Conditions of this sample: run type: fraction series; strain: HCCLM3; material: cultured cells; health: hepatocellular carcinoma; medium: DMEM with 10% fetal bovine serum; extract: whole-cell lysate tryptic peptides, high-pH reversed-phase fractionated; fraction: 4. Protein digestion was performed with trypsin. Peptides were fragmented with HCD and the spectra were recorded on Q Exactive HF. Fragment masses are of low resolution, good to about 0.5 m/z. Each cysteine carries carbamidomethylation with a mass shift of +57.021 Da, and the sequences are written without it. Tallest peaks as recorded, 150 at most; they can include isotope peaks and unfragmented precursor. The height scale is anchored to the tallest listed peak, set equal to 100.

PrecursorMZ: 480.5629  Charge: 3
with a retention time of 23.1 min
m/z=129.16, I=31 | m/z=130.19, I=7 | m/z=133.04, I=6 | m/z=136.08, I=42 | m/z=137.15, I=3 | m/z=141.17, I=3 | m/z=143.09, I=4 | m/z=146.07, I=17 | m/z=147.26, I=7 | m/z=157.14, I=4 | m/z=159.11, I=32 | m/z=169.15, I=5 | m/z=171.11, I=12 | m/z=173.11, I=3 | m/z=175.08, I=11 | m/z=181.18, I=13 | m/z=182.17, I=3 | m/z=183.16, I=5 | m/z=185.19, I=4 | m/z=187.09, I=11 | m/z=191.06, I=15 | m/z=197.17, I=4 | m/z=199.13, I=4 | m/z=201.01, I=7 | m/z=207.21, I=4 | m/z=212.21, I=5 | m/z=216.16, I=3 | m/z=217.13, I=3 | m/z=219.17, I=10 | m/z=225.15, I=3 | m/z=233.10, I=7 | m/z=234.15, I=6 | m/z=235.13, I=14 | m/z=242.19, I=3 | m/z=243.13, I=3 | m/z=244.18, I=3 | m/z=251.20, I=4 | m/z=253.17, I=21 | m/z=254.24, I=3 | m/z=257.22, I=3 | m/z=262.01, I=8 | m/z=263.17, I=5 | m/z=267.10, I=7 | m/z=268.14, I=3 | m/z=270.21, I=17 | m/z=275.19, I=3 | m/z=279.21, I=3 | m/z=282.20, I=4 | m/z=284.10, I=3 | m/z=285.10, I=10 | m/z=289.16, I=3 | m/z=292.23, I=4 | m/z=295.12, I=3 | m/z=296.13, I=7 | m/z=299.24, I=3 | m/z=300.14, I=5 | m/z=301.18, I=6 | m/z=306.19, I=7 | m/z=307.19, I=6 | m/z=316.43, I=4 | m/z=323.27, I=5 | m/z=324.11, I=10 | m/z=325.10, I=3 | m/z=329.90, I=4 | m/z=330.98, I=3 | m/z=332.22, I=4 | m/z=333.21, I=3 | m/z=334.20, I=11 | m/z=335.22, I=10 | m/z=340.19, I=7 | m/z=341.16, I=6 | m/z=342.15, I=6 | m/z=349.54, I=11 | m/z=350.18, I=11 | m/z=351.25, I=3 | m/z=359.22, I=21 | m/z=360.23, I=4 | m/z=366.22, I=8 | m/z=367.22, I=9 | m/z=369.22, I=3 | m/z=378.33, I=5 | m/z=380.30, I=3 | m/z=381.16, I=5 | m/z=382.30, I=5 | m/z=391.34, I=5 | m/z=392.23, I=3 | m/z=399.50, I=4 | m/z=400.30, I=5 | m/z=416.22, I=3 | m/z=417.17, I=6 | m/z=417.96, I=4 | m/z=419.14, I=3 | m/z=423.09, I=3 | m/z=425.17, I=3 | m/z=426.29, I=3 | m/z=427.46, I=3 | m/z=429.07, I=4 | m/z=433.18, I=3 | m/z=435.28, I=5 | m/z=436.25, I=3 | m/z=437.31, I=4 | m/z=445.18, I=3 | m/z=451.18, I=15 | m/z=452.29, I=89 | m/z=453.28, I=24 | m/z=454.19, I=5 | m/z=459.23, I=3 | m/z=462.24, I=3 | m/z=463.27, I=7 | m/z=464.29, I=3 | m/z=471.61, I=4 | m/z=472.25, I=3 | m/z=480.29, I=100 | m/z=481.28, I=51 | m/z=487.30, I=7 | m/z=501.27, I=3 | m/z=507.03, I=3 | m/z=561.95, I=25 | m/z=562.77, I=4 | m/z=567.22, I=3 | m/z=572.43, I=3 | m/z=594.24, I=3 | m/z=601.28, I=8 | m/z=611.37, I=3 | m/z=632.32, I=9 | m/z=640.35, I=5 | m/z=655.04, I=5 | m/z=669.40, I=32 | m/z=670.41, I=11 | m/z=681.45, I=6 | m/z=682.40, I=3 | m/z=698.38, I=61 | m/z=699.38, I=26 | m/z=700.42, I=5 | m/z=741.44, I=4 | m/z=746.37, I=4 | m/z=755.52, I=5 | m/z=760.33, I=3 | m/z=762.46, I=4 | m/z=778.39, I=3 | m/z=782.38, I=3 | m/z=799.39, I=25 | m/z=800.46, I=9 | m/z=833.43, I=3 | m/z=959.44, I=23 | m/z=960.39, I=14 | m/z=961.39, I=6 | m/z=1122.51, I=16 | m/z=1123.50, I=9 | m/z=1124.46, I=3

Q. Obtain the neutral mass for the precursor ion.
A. The value is 1438.667 Da, the product of (m/z − 1.00728) and 3.

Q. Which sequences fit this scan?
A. MSVYCTPNKPSR [0.99]

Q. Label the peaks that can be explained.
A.
175.08: y1 +R
262.01: y2 +S
359.22: y3 +P
487.30: y4 +K
601.28: y5 +N
698.38: y6 +P
349.54: y6++
799.39: y7 +T
959.44: y8 +C
1122.51: y9 +Y
561.95: y9++
219.17: b2 +MS
300.14: b3-H2O
191.06: a2
136.08: Imm-Y
360.23: y3 iso1
699.38: y6 iso1
800.46: y7 iso1
960.39: y8 iso1
1123.50: y9 iso1

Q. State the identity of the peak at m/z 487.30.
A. Peak m/z 487.30 -> y4: the last 4 residues (KPSR), charge 1+.

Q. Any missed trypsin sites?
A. There are none.

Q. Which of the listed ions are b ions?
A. b2.

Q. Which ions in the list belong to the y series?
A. y1, y2, y3, y4, y5, y6, y7, y8 and y9.